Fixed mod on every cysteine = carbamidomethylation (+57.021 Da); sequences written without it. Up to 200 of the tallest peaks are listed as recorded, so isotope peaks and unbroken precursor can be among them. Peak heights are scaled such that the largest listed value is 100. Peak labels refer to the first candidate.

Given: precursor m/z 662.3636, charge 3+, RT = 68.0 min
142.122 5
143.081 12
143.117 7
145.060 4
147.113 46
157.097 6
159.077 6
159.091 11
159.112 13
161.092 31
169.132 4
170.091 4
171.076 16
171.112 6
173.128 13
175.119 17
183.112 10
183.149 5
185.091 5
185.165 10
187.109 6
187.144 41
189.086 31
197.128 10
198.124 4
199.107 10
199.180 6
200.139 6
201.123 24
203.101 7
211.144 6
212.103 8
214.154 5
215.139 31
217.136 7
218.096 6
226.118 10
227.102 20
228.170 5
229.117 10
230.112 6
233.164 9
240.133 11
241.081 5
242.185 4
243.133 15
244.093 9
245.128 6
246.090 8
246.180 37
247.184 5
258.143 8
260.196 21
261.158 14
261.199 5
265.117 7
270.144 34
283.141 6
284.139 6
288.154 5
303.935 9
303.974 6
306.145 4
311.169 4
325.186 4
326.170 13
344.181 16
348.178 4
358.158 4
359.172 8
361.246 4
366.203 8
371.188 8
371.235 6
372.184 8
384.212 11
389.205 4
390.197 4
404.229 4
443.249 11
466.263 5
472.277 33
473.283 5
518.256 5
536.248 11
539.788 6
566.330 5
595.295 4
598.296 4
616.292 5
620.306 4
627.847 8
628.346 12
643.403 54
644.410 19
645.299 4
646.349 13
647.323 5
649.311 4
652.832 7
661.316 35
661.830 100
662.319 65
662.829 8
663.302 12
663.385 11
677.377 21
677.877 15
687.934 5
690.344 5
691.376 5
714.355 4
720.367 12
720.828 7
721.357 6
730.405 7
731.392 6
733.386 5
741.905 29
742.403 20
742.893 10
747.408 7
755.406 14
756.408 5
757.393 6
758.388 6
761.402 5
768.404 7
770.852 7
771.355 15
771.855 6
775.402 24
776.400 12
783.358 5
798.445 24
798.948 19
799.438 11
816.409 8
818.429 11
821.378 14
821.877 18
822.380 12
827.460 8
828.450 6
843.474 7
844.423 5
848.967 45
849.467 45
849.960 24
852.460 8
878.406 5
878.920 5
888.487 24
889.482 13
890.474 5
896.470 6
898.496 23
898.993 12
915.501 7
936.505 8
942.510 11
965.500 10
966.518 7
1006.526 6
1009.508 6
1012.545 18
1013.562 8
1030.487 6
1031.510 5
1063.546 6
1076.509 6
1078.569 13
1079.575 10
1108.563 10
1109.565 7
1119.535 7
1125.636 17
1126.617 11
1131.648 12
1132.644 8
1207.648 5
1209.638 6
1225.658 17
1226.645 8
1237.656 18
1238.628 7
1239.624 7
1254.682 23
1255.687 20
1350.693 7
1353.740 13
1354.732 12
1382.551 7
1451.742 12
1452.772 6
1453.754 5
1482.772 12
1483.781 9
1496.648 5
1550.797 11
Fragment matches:
y1 +K: 147.113
y2 +V: 246.180
y4 +PE: 472.277
y6 +PW: 755.406
y8 +TR: 1012.545
y9 +L: 1125.636
y10 +E: 1254.682
y10²⁺: 627.847
y11 +V: 1353.740
y11²⁺: 677.377
y12 +E: 1482.772
y12²⁺: 741.905
y13²⁺ +L: 798.445
y14²⁺ +T: 848.967
y15²⁺ +V: 898.496
y16³⁺ +S: 628.346
b2 +TS: 189.086
b3 +V: 288.154
b4 +T: 389.205
b7 +LEV: 730.405
y2-H2O: 228.170
y10-NH3: 1237.656
y12-NH3²⁺: 733.386
b2-H2O: 171.076
b3-H2O: 270.144
b4-H2O: 371.188
a2: 161.092
int PEV: 326.170
int TLE: 344.181
int EVE: 358.158
int VTLE: 443.249
Imm-W: 159.091
y2 isotope: 247.184
y4 isotope: 473.283
y11²⁺ isotope: 677.877
y12²⁺ isotope: 742.403
y6 isotope: 756.408
y13²⁺ isotope: 798.948
y14²⁺ isotope: 849.467
y15²⁺ isotope: 898.993
y10 isotope: 1255.687
y11 isotope: 1354.732
y12 isotope: 1483.781
Candidates: {"TSVTLEVELTRPWPEVK as its M+1 isotope": "probable"}
Molecular formula: C90H146N22O28
Explained intensity: 33%
Backbone bonds with an ion: 13 of 16
Measured neutral mass: 1984.069 Da (M+1 peak)
Residues whose order the peaks leave open: T10-R11, P12-W13, P14-E15

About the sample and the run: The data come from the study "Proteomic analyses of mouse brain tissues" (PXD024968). The sample derives from Mus musculus. The protease used was trypsin. Spectra from Q Exactive HF, fragmentation method HCD.